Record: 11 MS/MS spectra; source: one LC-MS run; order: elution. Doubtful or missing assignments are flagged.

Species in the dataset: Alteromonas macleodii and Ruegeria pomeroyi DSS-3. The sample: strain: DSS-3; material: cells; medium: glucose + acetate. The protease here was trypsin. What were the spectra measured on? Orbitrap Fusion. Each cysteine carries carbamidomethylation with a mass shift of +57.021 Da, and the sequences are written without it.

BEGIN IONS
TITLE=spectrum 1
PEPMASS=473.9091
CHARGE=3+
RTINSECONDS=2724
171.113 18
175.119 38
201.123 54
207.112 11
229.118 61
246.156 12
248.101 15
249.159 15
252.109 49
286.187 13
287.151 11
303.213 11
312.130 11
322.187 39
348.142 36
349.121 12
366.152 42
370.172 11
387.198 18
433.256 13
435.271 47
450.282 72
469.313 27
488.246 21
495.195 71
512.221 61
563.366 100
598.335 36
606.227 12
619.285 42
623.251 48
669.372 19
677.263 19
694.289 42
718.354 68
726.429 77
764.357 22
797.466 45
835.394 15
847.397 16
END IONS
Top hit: HNNEQAYLFRK
Assignment confidence: near certain, 99%
PTMs: none | Chemical formula: C63H94N20O18 | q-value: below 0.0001 | Measured neutral mass: 1418.705 Da
Fragment ions: y2 = 303.213, y3 = 450.282, y4 = 563.366, y5 = 726.429, y6 = 797.466, b2 = 252.109, b3 = 366.152, b4 = 495.195, b4^2 = 248.101, b5 = 623.251, b5^2 = 312.130, b6 = 694.289, y2-NH3 = 286.187, y3-NH3 = 433.256, b3-H2O = 348.142, b3-NH3 = 349.121, b5-NH3 = 606.227, b6-NH3 = 677.263

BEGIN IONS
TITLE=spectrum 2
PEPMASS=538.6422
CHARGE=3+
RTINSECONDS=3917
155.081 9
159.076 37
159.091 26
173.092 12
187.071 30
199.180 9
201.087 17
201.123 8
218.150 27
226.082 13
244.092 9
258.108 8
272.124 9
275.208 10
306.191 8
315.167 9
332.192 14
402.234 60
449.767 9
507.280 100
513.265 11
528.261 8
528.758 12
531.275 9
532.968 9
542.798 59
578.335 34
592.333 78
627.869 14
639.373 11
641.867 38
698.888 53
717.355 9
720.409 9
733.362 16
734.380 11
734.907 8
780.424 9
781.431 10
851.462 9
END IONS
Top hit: FRRPVLEDAVVNAK
Assignment confidence: very likely, 90%
PTMs: none | Chemical formula: C72H120N22O20 | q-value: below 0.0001 | Measured neutral mass: 1612.905 Da
Fragment ions: y2 = 218.150, y3 = 332.192, b7^2 = 449.767, b8^2 = 507.280, b9^2 = 542.798, b10^2 = 592.333, b11^2 = 641.867, b12^2 = 698.888, y2-NH3 = 201.123, y3-NH3 = 315.167, b5-NH3 = 639.373, p-NH3^3 = 532.968, internal DA-CO = 159.076, internal DA = 187.071

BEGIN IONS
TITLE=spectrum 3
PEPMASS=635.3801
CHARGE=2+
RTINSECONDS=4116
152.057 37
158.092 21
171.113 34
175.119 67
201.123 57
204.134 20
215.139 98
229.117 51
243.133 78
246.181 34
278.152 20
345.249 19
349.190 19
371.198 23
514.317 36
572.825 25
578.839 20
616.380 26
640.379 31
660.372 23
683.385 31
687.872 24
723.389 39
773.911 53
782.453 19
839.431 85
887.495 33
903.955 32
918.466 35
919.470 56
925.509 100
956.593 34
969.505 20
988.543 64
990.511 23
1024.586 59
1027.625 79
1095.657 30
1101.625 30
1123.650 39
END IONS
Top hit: LEAGILRGDVVK
Assignment confidence: near certain, 99%
PTMs: none | Chemical formula: C56H100N16O17 | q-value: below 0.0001 | Measured neutral mass: 1268.746 Da
Fragment ions: y2 = 246.181, y3 = 345.249, y9 = 956.593, y10 = 1027.625, y10^2 = 514.317, y11^2 = 578.839, b2 = 243.133, b4 = 371.198, b9 = 925.509, b10 = 1024.586, b11 = 1123.650, a2 = 215.139, a11 = 1095.657
Apparently also in the isolation window: AVITNIEDLKR/2 at m/z 636.37, with b2 = 171.113, y1 = 175.119, y5 = 660.372, y7 = 887.495, y8 = 988.543, y9 = 1101.625

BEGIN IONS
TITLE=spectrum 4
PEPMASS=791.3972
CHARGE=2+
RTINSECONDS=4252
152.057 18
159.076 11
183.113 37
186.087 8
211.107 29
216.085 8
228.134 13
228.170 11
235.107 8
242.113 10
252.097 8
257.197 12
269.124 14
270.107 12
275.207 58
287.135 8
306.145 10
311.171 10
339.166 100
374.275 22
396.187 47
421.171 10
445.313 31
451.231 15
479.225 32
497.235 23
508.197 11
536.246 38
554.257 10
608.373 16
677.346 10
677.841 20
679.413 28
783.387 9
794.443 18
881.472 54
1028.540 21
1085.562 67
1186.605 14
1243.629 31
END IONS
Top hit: [Gln->pyro-Glu]-QVQGTGFSDAYAVKK
Assignment confidence: near certain, 99%
PTMs: cyclisation to pyroglutamate on the N-terminus | Chemical formula: C71H108N18O23 | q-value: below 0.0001 | Measured neutral mass: 1580.780 Da
Fragment ions: y2 = 275.207, y3 = 374.275, y4 = 445.313, y5 = 608.373, y6 = 679.413, y7 = 794.443, y8 = 881.472, y9 = 1028.540, y10 = 1085.562, y11 = 1186.605, y12 = 1243.629, b2 = 211.107, b3 = 339.166, b4 = 396.187, b5 = 497.235, b6 = 554.257, y2-H2O = 257.197, y13-H2O^2 = 677.346, y13-NH3^2 = 677.841, b5-H2O = 479.225, b6-H2O = 536.246, a2 = 183.113, a3 = 311.171, internal GT = 159.076, internal QG = 186.087, internal VQ = 228.134, internal VK = 228.170, internal FS = 235.107, internal QGT-H2O = 269.124, internal QGT = 287.135, internal TGF = 306.145, internal FSDA = 421.171

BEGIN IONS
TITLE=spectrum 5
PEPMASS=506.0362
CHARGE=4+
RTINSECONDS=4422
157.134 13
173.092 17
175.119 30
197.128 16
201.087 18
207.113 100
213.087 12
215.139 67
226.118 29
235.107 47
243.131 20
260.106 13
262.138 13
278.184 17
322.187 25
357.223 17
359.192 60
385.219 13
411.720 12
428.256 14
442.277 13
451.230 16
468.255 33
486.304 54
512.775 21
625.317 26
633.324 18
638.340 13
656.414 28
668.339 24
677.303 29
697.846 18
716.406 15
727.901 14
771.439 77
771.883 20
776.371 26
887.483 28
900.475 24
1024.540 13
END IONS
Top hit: KNPQVGFILHGPEDTLKK
Assignment confidence: toss-up, 60%
Measured neutral mass: 2020.116 Da
Fragment ions: y8 = 887.483, y9 = 1024.540, y9^2 = 512.775, y13^2 = 727.901, b4 = 468.255, b2-NH3 = 226.118, b3-H2O = 322.187, b4-NH3 = 451.230

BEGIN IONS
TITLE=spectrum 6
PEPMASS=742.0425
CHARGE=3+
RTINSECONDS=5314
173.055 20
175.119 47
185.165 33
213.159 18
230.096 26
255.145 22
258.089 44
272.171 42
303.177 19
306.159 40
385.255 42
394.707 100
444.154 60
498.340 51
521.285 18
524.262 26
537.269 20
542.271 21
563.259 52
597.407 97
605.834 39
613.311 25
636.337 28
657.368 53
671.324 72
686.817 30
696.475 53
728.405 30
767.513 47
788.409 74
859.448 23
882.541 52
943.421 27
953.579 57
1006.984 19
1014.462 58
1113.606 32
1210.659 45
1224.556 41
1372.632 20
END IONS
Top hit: GFHTVAQSDAPCADAVVILPR
Assignment confidence: very likely, 90%
PTMs: only the fixed ones | Chemical formula: C97H154N28O30S | Measured neutral mass: 2223.106 Da
Fragment ions: y1 = 175.119, y2 = 272.171, y3 = 385.255, y4 = 498.340, y5 = 597.407, y6 = 696.475, y7 = 767.513, y8 = 882.541, y9 = 953.579, y10 = 1113.606, y11 = 1210.659, y11^2 = 605.834, b5 = 542.271, b6 = 613.311, b9 = 943.421, b10 = 1014.462, y2-NH3 = 255.145, b5-H2O = 524.262, internal VI-CO = 185.165, internal VI = 213.159, internal PC-CO = 230.096, internal PC = 258.089, internal DAPC = 444.154

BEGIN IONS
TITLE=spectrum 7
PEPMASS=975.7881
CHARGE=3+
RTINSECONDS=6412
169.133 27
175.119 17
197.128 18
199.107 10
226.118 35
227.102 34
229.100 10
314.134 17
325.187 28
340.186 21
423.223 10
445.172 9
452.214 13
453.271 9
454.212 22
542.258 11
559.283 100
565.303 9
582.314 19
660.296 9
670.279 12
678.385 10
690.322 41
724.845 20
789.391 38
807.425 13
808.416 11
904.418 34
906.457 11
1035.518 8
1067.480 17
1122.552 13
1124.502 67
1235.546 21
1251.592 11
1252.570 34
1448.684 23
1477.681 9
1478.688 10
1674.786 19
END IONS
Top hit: SEPMPQPELIEPEPVQGYDVMPGTER
Assignment confidence: near certain, 99%
PTMs: none | Chemical formula: C127H197N31O44S2 | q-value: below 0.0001 | Measured neutral mass: 2924.342 Da
Fragment ions: y1 = 175.119, y5 = 559.283, y6 = 690.322, y7 = 789.391, y8 = 904.418, y9 = 1067.480, y10 = 1124.502, y11 = 1252.570, y13 = 1448.684, y13^2 = 724.845, y15 = 1674.786, b3 = 314.134, b4 = 445.172, b6 = 670.279, b10 = 1122.552, b11 = 1251.592, b13 = 1477.681, y5-NH3 = 542.258, y11-NH3 = 1235.546, internal PV-CO = 169.133, internal PV = 197.128, internal EP-CO = 199.107, internal PQ = 226.118, internal EP = 227.102, internal PM = 229.100, internal PVQ = 325.187, internal PEL = 340.186, internal PEPV = 423.223, internal PQPE = 452.214, internal PELI = 453.271, internal PMPQ = 454.212, internal PELIE = 582.314, internal PVQGYD = 660.296, internal PQPELI = 678.385, b13 iso1 = 1478.688

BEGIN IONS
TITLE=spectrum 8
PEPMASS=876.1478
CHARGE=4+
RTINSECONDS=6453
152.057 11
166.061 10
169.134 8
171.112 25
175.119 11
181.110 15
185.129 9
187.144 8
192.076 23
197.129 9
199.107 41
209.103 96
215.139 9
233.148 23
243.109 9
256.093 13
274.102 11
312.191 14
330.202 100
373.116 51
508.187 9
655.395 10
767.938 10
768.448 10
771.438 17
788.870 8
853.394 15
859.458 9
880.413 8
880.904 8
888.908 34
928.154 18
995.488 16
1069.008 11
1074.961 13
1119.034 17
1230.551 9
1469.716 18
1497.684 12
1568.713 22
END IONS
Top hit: AHPFTGNDLHLNMQEAPCDYASGNAFQGGAPTI
Assignment confidence: toss-up, 60%
Measured neutral mass: 3500.562 Da
Fragment ions: y2 = 233.148, y3 = 330.202, b2 = 209.103, b14^2 = 788.870, b15^2 = 853.394, b16^2 = 888.908, b19^2 = 1074.961, y2-H2O = 215.139, y3-H2O = 312.191, a2 = 181.110, internal PT-CO = 171.112, internal PT = 199.107, internal GNA = 243.109, internal PCD = 373.116

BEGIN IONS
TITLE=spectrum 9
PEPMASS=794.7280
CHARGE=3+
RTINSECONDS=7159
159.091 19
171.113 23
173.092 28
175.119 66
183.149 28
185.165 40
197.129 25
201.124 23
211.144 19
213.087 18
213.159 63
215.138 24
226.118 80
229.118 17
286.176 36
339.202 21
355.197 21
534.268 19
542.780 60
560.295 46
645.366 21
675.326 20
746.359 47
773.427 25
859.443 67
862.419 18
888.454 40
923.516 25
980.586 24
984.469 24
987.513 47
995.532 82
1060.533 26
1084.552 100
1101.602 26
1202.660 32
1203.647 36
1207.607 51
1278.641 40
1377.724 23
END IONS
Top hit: FGDGVITPEPDGIPQLADWQAR
Assignment confidence: very likely, 90%
PTMs: none | Chemical formula: C107H160N28O34 | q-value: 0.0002 | Measured neutral mass: 2381.162 Da
Fragment ions: y1 = 175.119, y4 = 560.295, y5 = 675.326, y6 = 746.359, y7 = 859.443, y9 = 1084.552, y9^2 = 542.780, y9-NH3^2 = 534.268, internal IPQ = 339.202, Imm-W = 159.091

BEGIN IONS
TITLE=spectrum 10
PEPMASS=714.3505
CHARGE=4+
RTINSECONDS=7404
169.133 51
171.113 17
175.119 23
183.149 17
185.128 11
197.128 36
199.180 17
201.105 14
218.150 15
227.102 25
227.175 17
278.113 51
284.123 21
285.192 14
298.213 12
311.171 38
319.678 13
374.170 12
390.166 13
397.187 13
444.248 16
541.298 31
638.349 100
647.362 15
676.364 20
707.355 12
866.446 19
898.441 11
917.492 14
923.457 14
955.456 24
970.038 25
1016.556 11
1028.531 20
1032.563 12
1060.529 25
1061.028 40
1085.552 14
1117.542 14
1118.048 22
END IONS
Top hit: GGYFPVNPIDEAQDLRAEM[Oxidation]LSTMKR
Assignment confidence: toss-up, 60%
Runners-up: GGYFPVNPIDEAQDLRAEMLSTM[Oxidation]KR [long shot, 30%]
Measured neutral mass: 2853.373 Da
Fragment ions, assuming the first: y1 = 175.119, y11^2 = 676.364, y16^2 = 955.456, y18^3 = 707.355, y19^2 = 1117.542, b3 = 278.113, y16-CH4SO^2 = 923.457, y19-CH4SO^2 = 1085.552, y19^2 iso1 = 1118.048

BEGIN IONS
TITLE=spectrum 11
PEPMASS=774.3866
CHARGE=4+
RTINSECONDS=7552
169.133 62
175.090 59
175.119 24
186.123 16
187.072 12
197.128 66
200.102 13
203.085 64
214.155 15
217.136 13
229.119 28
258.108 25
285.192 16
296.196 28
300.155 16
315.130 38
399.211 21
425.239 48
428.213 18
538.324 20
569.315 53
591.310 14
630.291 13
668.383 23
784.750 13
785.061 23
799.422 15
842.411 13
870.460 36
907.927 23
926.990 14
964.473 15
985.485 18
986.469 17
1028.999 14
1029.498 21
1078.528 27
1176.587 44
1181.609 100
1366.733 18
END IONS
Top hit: AMLDAAGIPVVEIMDSDGKPVDAMVGISHR
Assignment confidence: near certain, 99%
PTMs: none | Chemical formula: C132H220N36O43S3 | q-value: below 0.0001 | Measured neutral mass: 3093.517 Da
Fragment ions: y1 = 175.119, y3 = 399.211, y5 = 569.315, y6 = 668.383, y7 = 799.422, y8 = 870.460, y9 = 985.485, y11 = 1181.609, y11^2 = 591.310, y13 = 1366.733, y16^2 = 842.411, y17^2 = 907.927, y18^2 = 964.473, y19^2 = 1028.999, y20^2 = 1078.528, y22^2 = 1176.587, b2 = 203.085, b7 = 630.291, a2 = 175.090, internal PV-CO = 169.133, internal GK = 186.123, internal DA = 187.072, internal PV = 197.128, internal AAG = 200.102, internal LD = 229.119, internal DAA = 258.108, internal PVV = 296.196, internal LDA = 300.155, internal DAAG = 315.130, internal PVVE = 425.239, internal PVVEI = 538.324, y19^2 iso1 = 1029.498